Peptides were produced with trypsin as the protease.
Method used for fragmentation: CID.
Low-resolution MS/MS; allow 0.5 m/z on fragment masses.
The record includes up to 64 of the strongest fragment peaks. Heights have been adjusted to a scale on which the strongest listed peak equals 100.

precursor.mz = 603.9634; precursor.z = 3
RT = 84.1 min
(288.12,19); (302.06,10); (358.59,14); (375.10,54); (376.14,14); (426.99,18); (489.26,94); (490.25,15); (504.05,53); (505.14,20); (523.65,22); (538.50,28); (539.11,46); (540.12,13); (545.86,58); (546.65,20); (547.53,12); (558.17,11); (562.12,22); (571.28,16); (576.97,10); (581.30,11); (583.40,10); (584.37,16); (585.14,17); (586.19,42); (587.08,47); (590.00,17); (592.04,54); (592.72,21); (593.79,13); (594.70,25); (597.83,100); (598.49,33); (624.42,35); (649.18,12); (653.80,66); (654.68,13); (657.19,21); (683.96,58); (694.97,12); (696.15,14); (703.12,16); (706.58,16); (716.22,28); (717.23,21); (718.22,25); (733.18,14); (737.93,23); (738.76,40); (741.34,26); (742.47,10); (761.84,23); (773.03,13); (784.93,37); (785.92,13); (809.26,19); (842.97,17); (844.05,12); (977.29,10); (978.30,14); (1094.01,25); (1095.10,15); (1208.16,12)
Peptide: YSMDLYASYIVESLR
Match confidence: very strong, 99%
Other contenders: -
Chemical formula: C82H124N18O26S
Share of listed intensity explained: 30%
Bond coverage: 7 of 14
Neutral mass: 1808.868 Da
Identified fragments:
(288.12,19) (y2); (302.06,10) (y5 2+); (358.59,14) (y6 2+); (375.10,54) (y3); (376.14,14) (y3 isotope); (426.99,18) (unknown); (489.26,94) (unknown); (490.25,15) (unknown); (504.05,53) (y4); (505.14,20) (y4 isotope); (523.65,22) (unknown); (538.50,28) (unknown); (539.11,46) (unknown); (540.12,13) (unknown); (545.86,58) (unknown); (546.65,20) (unknown); (547.53,12) (unknown); (558.17,11) (unknown); (562.12,22) (unknown); (571.28,16) (unknown); (576.97,10) (unknown); (581.30,11) (unknown); (583.40,10) (unknown); (584.37,16) (unknown); (585.14,17) (y5-H2O); (586.19,42) (unknown); (587.08,47) (unknown); (590.00,17) (unknown); (592.04,54) (unknown); (592.72,21) (unknown); (593.79,13) (unknown); (594.70,25) (unknown); (597.83,100) (precursor-H2O 3+); (598.49,33) (unknown); (624.42,35) (unknown); (649.18,12) (unknown); (653.80,66) (b11 2+); (654.68,13) (unknown); (657.19,21) (y11 2+); (683.96,58) (unknown); (694.97,12) (unknown); (696.15,14) (unknown); (703.12,16) (unknown); (706.58,16) (unknown); (716.22,28) (y6); (717.23,21) (unknown); (718.22,25) (b12 2+); (733.18,14) (unknown); (737.93,23) (unknown); (738.76,40) (unknown); (741.34,26) (unknown); (742.47,10) (unknown); (761.84,23) (b13 2+); (773.03,13) (b6); (784.93,37) (unknown); (785.92,13) (unknown); (809.26,19) (b14-H2O 2+); (842.97,17) (unknown); (844.05,12) (unknown); (977.29,10) (unknown); (978.30,14) (unknown); (1094.01,25) (unknown); (1095.10,15) (unknown); (1208.16,12) (unknown)